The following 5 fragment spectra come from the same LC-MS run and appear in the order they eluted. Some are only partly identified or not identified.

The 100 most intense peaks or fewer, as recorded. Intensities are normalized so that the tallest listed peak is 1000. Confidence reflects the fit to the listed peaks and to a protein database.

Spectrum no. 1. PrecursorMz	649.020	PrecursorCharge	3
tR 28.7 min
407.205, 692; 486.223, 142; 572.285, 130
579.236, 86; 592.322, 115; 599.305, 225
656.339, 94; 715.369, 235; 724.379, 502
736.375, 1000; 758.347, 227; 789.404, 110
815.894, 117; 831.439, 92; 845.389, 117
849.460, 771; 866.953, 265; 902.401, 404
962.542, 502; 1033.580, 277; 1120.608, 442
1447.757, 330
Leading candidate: VIGVEPTESAILSGGKPGPH
ID confidence: 90%
Ions assigned: 407.205: y4 | 592.322: y6 | 736.375: y8 | 849.460: y9 | 962.542: y10 | 1033.580: y11 | 1120.608: y12 | 1447.757: y15 | 724.379: y15++ | 866.953: y18++ | 715.369: y15-H2O++ | 486.223: int. PTESA | 599.305: int. PTESAI

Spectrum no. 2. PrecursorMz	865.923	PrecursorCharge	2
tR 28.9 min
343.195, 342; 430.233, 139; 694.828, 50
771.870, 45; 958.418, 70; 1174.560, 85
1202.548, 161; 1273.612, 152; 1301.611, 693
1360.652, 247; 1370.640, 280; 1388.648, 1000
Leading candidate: SGPDSDGRVSPFVSPGVA
ID confidence: 90%
Ions assigned: 343.195: y4 | 430.233: y5 | 958.418: b10 | 1202.548: b12 | 1301.611: b13 | 1388.648: b14 | 694.828: b14++ | 771.870: b16++ | 1370.640: b14-H2O | 1174.560: a12 | 1360.652: a14

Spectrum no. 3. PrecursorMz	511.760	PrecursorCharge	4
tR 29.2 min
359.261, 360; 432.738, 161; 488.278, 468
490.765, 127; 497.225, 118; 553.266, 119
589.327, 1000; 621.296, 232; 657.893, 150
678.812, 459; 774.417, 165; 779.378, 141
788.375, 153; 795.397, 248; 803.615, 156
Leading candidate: NIKHN(+0.98)GNISFDDVTEIAR
ID confidence: 60%
Alternative assignments: NIKHNGN(+0.98)ISFDDVTEIAR (15%); N(+0.98)IKHNGNISFDDVTEIAR (15%)
Ions assigned (first sequence): 488.278: y4 | 589.327: y5 | 779.378: b7 | 621.296: b11++ | 678.812: b12++

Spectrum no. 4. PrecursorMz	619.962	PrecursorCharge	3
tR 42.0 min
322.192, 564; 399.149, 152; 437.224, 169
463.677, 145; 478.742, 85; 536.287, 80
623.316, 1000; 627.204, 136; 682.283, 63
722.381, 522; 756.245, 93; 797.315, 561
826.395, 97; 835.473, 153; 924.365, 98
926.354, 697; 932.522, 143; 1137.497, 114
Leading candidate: GILDVC(+57.02)DEPLVSVDFR with an aluminium ion in place of three protons (+23.958 Da) (unlocalised)
ID confidence: 90%
Ions assigned: 322.192: y2 | 437.224: y3 | 536.287: y4 | 623.316: y5 | 722.381: y6 | 835.473: y7 | 932.522: y8 | 682.283: b6 | 797.315: b7 | 926.354: b8

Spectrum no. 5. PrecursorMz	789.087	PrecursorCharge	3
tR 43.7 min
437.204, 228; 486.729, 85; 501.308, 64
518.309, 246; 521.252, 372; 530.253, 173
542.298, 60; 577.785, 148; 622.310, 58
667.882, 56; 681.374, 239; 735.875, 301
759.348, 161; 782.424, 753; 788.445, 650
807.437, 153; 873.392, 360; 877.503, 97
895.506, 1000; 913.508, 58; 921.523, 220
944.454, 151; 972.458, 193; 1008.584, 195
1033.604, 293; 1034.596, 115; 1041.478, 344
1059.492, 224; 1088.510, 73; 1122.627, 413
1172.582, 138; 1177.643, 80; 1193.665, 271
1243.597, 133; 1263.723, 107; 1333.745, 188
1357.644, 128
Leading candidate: C(+57.02)ER(+14.02)EAVNVSLANLLTYPFVR
ID confidence: 50%
Alternative assignments: C(+57.02)E(+14.02)REAVNVSLANLLTYPFVR (20%); C(+57.02)ERE(+14.02)AVNVSLANLLTYPFVR (20%)
Ions assigned (first sequence): 518.309: y4 | 681.374: y5 | 782.424: y6 | 895.506: y7 | 1008.584: y8 | 1122.627: y9 | 1193.665: y10 | 759.348: b6 | 873.392: b7 | 437.204: b7++ | 972.458: b8 | 486.729: b8++ | 1059.492: b9 | 530.253: b9++ | 1172.582: b10 | 1243.597: b11 | 622.310: b11++ | 1357.644: b12 | 735.875: b13++ | 877.503: y7-H2O | 1041.478: b9-H2O | 521.252: b9-H2O++ | 577.785: b10-H2O++

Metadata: This one is from Arabidopsis thaliana. Sample conditions: material: rosette leaf, StrepTactin affinity eluate. The digestion used trypsin. The spectra were recorded on Q Exactive.